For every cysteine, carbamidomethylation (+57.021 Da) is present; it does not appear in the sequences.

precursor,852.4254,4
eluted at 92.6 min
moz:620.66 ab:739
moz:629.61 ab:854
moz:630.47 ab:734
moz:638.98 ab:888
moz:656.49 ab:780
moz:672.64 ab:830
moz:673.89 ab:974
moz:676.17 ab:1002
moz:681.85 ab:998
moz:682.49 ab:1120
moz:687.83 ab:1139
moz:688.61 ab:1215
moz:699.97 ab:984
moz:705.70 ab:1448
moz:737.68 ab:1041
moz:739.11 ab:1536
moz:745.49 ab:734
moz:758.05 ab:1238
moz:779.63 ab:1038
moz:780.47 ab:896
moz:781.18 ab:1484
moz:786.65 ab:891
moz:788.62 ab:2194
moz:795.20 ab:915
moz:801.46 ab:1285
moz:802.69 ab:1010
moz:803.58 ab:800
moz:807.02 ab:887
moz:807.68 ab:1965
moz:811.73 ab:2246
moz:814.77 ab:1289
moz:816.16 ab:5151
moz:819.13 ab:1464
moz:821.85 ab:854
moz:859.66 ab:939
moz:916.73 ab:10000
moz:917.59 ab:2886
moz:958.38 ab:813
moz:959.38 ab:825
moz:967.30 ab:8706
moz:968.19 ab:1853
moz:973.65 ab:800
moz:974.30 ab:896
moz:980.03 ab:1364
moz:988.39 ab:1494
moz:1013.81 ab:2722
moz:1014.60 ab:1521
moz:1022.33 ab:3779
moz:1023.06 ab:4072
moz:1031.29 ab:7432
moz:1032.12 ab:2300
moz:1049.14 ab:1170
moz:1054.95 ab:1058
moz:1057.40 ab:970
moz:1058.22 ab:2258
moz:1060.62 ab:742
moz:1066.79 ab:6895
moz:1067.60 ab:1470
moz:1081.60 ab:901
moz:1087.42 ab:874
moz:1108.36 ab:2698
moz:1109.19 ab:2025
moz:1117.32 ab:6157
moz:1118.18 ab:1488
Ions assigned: y(6) 688.61 | y(14)++ 816.16 | y(15)++ 859.66 | y(17)++ 967.30 | y(18)++ 1031.29 | y(19)++ 1066.79 | y(20)++ 1117.32 | y(20)+++ 745.49 | y(28)+++ 1060.62 | b(6) 656.49 | y(8) or y(16)++ 916.73 | y(27)+++ or y(18)-H2O++ 1022.33
Top candidate: LDNQGKFNAWTAQTNSASEWLQIDLGSQKR
Posterior probability: 99%
Mods: none | Molecular formula: C148H228N44O49 | Calculated monoisotopic mass: 3405.6702 Da | Backbone bonds with an ion: 9 of 29 | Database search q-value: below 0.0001 | Protein match: Lactadherin (MFGE8, Q95114) | Organism: Bos taurus | Neutral mass: 3405.672 Da | Residues the ladder does not order: L1-D2, N3-K6, F7-W10, T14-N15, A17-D24, L25-R30

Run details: Taxonomy: Bos taurus. Recorded for this sample: material: follicular fluid extracellular vesicles; setting: small antral follicles 3-6 mm; extract: SDS-PAGE 10 bands, in-gel trypsin digest. Cleaved with trypsin. Source instrument: LTQ Orbitrap Velos. Fragment m/z values are accurate only to about 0.5.